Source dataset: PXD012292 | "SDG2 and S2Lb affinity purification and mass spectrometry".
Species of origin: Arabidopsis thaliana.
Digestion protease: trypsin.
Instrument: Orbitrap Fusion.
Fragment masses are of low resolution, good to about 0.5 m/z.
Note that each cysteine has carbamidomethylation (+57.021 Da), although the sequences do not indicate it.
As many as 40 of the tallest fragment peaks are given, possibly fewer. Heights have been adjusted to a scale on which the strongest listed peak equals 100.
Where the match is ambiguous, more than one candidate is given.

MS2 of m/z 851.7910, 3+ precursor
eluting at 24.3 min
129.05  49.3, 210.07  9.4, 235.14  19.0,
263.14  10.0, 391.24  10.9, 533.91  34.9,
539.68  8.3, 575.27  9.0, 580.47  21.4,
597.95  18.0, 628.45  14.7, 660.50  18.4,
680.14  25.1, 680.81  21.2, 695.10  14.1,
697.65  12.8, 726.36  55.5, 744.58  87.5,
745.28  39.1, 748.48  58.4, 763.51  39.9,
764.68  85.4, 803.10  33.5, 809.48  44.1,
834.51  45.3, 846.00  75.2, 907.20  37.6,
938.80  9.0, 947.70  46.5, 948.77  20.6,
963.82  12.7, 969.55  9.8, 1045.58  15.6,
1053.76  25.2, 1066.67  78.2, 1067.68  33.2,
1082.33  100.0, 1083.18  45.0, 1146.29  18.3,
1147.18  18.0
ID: VYKGPDHPHEAQKPLDLPIRDK
Probability correct: 99%
Mods: none
Chemical formula: C115H181N33O33
Precursor error: +0.5 ppm
Share of listed intensity explained: 65%
Bond coverage: 11 of 21
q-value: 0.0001
From protein: Large ribosomal subunit protein uL13c (RPL13, Q9SYL9)
Precursor neutral mass: 2552.351 Da
Order not fixed by the main ion series: V1-Y2, P5-D6, H7-E10, A11-Q12, L15-D16, P18-D21
Ion assignments:
mz,ion
129.05,y1-H2O
235.14,a2
263.14,b2
391.24,b3
533.91,y9 2+
597.95,y10 2+
628.45,y5
660.50,b6
680.14,b12 2+
697.65,y12 2+
744.58,b13 2+
764.68,y20 3+
803.10,b21 3+
846.00,precursor-H2O 3+
907.20,b16 2+
938.80,y16-H2O 2+
947.70,y16 2+
963.82,b17 2+
969.55,y8
1053.76,y18 2+
1066.67,y9
1067.68,y9 M+1
1082.33,y19 2+
1146.29,y20 2+